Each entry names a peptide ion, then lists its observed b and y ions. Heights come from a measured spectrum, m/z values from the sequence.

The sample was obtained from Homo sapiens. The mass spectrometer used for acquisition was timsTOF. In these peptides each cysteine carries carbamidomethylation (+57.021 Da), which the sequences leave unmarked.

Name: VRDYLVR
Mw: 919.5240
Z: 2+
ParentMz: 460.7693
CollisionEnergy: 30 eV
mz: [256.177, 274.187, 371.204, 387.271, 534.267, 550.335, 647.351, 665.362, 746.420, 821.463]
rel_int: [95, 30, 47, 23, 100, 18, 65, 63, 56, 12]
annotation: ["b(2)", "y(2)", "b(3)", "y(3)", "b(4)", "y(4)", "b(5)", "y(5)", "b(6)", "y(6)"]

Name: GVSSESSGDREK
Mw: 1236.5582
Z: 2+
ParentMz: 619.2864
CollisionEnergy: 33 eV
mz: [432.257, 604.305, 691.337, 778.369, 907.412, 994.444, 1081.476]
rel_int: [47, 51, 76, 100, 47, 45, 42]
annotation: ["y(3)", "y(5)", "y(6)", "y(7)", "y(8)", "y(9)", "y(10)"]

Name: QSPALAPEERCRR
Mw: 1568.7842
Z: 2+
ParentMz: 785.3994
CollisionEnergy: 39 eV
mz: [497.272, 647.352, 665.362, 776.394, 905.437, 1073.527]
rel_int: [96, 90, 67, 42, 29, 100]
annotation: ["b(5)", "y(4)", "b(7)", "y(5)", "y(6)", "y(8)"]

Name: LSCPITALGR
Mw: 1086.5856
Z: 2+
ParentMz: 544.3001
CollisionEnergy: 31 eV
mz: [345.224, 361.154, 416.262, 458.207, 517.309, 571.291, 630.393, 727.446, 887.477, 974.509]
rel_int: [12, 9, 14, 5, 31, 7, 16, 100, 15, 28]
annotation: ["y(3)", "b(3)", "y(4)", "b(4)", "y(5)", "b(5)", "y(6)", "y(7)", "y(8)", "y(9)"]

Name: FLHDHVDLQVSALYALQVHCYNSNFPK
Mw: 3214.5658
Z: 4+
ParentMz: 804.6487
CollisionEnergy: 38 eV
mz: [432.704, 513.246, 553.275, 602.809, 646.325, 706.352, 789.380, 864.400, 869.415, 870.912, 927.454, 977.484, 1006.488, 1105.542, 1174.086]
rel_int: [100, 44, 50, 46, 87, 31, 59, 46, 52, 34, 45, 13, 37, 25, 40]
annotation: ["b(7)²⁺", "b(4)", "b(9)²⁺", "b(10)²⁺", "b(11)²⁺", "y(6)", "y(13)²⁺", "b(7)", "y(7)", "y(14)²⁺", "y(15)²⁺", "b(8)", "y(17)²⁺", "b(9)", "b(20)²⁺"]

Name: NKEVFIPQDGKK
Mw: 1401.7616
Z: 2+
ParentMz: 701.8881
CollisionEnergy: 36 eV
mz: [243.145, 332.229, 372.188, 471.256, 618.325, 672.367, 731.409, 785.452, 932.520, 1031.588, 1071.547, 1160.631]
rel_int: [100, 57, 84, 35, 77, 70, 41, 38, 18, 47, 40, 48]
annotation: ["b(2)", "y(3)", "b(3)", "b(4)", "b(5)", "y(6)", "b(6)", "y(7)", "y(8)", "y(9)", "b(9)", "y(10)"]

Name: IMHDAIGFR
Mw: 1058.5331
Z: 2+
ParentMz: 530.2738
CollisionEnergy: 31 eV
mz: [245.132, 379.209, 382.191, 492.293, 497.218, 563.330, 568.255, 678.357, 815.416, 946.456]
rel_int: [25, 21, 18, 23, 34, 53, 21, 100, 61, 39]
annotation: ["b(2)", "y(3)", "b(3)", "y(4)", "b(4)", "y(5)", "b(5)", "y(6)", "y(7)", "y(8)"]

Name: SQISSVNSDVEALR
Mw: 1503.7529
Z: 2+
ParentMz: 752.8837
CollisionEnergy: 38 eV
mz: [216.098, 288.203, 329.182, 359.240, 416.214, 488.283, 587.351, 702.378, 789.410, 803.389, 903.453, 918.416, 1002.521, 1089.553, 1176.585, 1289.670]
rel_int: [63, 69, 74, 79, 74, 89, 100, 61, 83, 41, 78, 11, 60, 72, 65, 9]
annotation: ["b(2)", "y(2)", "b(3)", "y(3)", "b(4)", "y(4)", "y(5)", "y(6)", "y(7)", "b(8)", "y(8)", "b(9)", "y(9)", "y(10)", "y(11)", "y(12)"]

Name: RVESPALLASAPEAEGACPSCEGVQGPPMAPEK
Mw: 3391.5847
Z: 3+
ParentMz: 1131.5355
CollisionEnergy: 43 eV
mz: [373.208, 444.245, 753.425, 789.910, 792.363, 826.413, 866.509, 937.547, 954.471, 1024.579, 1095.616, 1142.023, 1149.495, 1220.068, 1284.097, 1361.134, 1399.634, 1510.699]
rel_int: [76, 100, 31, 60, 25, 63, 60, 40, 58, 45, 52, 81, 51, 57, 52, 79, 9, 75]
annotation: ["y(3)", "y(4)", "b(7)", "b(16)²⁺", "y(15)²⁺", "y(8)", "b(8)", "b(9)", "y(9)", "b(10)", "b(11)", "b(22)²⁺", "y(22)²⁺", "b(24)²⁺", "b(25)²⁺", "b(27)²⁺", "y(13)", "b(30)²⁺"]

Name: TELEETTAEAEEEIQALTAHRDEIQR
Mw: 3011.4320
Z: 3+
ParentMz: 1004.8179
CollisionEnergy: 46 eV
mz: [344.182, 473.224, 602.267, 703.314, 719.381, 804.362, 840.445, 875.399, 904.966, 969.487, 1005.006, 1069.527, 1105.046, 1155.570, 1270.615, 1335.136]
rel_int: [55, 31, 76, 39, 66, 54, 67, 47, 48, 100, 34, 96, 30, 35, 62, 20]
annotation: ["b(3)", "b(4)", "b(5)", "b(6)", "y(12)²⁺", "b(7)", "y(14)²⁺", "b(8)", "y(15)²⁺", "y(16)²⁺", "y(17)²⁺", "y(18)²⁺", "y(19)²⁺", "y(20)²⁺", "y(22)²⁺", "y(23)²⁺"]

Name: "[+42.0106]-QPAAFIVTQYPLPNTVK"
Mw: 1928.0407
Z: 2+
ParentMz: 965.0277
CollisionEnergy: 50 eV
mz: [339.166, 557.272, 670.356, 769.424, 1160.631, 1259.699, 1372.783]
rel_int: [100, 95, 62, 95, 16, 31, 52]
annotation: ["b(3)", "b(5)", "b(6)", "b(7)", "y(10)", "y(11)", "y(12)"]

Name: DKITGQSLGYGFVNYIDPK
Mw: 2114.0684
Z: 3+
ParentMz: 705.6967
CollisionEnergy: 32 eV
mz: [244.166, 357.213, 424.729, 458.261, 472.277, 532.275, 635.340, 636.817, 643.341, 730.373, 749.383, 822.407, 843.457, 848.451, 900.479, 995.520, 1052.541, 1063.542, 1120.563]
rel_int: [36, 13, 62, 64, 40, 100, 29, 45, 18, 7, 31, 80, 21, 48, 24, 40, 48, 20, 37]
annotation: ["y(2)", "b(3)", "y(7)²⁺", "b(4)", "y(4)", "b(10)²⁺", "y(5)", "y(11)²⁺", "b(6)", "b(7)", "y(6)", "b(15)²⁺", "b(8)", "y(7)", "b(9)", "y(8)", "y(9)", "b(10)", "b(11)"]